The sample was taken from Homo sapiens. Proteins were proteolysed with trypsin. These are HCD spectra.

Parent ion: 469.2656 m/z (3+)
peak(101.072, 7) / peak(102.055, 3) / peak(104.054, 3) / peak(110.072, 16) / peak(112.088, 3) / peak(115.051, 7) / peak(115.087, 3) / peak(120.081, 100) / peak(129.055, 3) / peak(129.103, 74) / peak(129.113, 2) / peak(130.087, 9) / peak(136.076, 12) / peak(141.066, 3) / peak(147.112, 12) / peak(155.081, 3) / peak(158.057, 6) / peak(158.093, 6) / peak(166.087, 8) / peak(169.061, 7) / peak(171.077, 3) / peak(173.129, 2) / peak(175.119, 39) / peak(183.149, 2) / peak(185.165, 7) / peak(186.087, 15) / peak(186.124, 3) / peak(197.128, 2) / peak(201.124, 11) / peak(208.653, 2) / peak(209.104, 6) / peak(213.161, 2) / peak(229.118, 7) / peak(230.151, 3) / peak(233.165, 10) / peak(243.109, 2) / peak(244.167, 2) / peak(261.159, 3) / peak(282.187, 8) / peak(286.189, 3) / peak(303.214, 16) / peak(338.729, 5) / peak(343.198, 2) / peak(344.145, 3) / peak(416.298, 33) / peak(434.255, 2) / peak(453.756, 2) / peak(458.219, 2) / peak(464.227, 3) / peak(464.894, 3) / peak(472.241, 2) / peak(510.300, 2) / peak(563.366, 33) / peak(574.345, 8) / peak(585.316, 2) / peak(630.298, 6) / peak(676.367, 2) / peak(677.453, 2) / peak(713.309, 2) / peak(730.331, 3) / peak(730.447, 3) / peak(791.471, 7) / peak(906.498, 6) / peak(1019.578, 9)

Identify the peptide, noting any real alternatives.
#1 (+43.01)-NTKLDDLFLKR, very high

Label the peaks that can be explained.
112.088 -> imm(R-NH3); 120.081 -> imm(F); 129.113 -> imm(R); 158.057 -> b1; 158.093 -> y1-NH3; 175.119 -> y1; 201.124 -> LD-CO internal; 208.653 -> y3²⁺; 229.118 -> LD internal; 230.151 -> TK internal; 233.165 -> LF-CO internal; 261.159 -> LF internal; 282.187 -> y4²⁺; 286.189 -> y2-NH3; 303.214 -> y2; 338.729 -> y5²⁺; 344.145 -> LDD internal; 416.298 -> y3; 453.756 -> y7²⁺; 472.241 -> KLDD internal; 510.300 -> y8²⁺; 563.366 -> y4; 574.345 -> y9²⁺; 713.309 -> b6-NH3; 730.331 -> b6; 791.471 -> y6; 906.498 -> y7

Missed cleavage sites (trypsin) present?
After K3 and K10; 2 in total.

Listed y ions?
y1, y2, y3, y4, y5, y6, y7, y8 and y9.

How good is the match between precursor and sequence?
The error is +1.7 ppm, given a calculated m/z of 469.2648.